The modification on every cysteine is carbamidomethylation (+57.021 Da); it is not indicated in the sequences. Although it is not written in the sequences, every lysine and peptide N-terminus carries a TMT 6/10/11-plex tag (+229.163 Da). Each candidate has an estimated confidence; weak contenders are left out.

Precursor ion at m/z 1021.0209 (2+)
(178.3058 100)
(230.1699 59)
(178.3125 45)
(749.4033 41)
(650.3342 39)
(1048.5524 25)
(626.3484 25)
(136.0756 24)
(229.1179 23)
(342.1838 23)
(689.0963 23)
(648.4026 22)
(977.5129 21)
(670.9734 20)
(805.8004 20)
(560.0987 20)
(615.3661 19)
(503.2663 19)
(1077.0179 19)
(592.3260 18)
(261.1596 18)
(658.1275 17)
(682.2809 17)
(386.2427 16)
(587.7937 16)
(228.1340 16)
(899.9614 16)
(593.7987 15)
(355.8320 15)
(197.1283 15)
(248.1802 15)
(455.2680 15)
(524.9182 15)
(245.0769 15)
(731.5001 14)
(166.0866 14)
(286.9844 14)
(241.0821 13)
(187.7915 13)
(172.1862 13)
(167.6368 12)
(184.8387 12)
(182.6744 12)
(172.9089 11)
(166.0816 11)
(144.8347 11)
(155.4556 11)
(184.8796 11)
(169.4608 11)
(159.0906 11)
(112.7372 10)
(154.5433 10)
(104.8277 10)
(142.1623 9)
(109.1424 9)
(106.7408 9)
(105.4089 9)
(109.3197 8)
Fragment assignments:
166.0866  y1
230.1699  tag ion
503.2663  b3
650.3342  b4
749.4033  b5
977.5129  b7
1048.5524  b8
Sequences that fit:
#1 SADFVVEAIGDDVGTLGF | favoured
Neutral mass: 2040.027 Da

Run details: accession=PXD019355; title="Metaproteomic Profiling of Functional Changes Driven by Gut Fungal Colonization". Sampled organism(s): Mus musculus. Enzyme used for proteolysis: trypsin. Which instrument and fragmentation? Orbitrap Fusion Lumos and HCD.